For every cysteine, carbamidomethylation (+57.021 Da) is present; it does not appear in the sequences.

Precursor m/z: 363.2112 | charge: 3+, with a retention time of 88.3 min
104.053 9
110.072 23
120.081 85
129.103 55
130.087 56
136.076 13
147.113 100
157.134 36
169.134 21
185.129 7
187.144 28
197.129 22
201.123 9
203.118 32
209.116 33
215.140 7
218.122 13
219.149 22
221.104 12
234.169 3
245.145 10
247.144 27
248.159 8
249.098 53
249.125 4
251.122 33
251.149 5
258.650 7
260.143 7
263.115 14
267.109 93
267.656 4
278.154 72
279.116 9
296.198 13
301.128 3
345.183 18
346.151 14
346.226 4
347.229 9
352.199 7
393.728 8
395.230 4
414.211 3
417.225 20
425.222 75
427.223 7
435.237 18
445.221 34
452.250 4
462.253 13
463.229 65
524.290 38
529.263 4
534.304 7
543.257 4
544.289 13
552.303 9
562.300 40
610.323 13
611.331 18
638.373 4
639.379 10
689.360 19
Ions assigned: 147.113 y1 | 552.303 y4 | 689.360 y5 | 345.183 y5++ | 452.250 y7++ | 185.129 b2 | 129.103 y1-H2O | 130.087 y1-NH3 | 462.253 b8-H2O++ | 157.134 a2 | 352.199 internal-TLH | 414.211 internal-LHY | 543.257 internal-HYLE | 110.072 H immonium | 136.076 Y immonium
Sequence: ALTLHYLEK, favoured / IAEVLNGLMK, outside chance
More than one peptide fits the precursor and some of the fragments.
Observed mass: 1086.612 Da

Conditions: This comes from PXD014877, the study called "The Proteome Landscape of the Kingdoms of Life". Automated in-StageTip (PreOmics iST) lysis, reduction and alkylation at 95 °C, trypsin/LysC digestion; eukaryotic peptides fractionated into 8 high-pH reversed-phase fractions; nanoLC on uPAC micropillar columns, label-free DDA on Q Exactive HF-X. Sample conditions: organism: Gallus gallus; fraction: high-pH fraction 7. Protease: trypsin. Fragmentation type: HCD.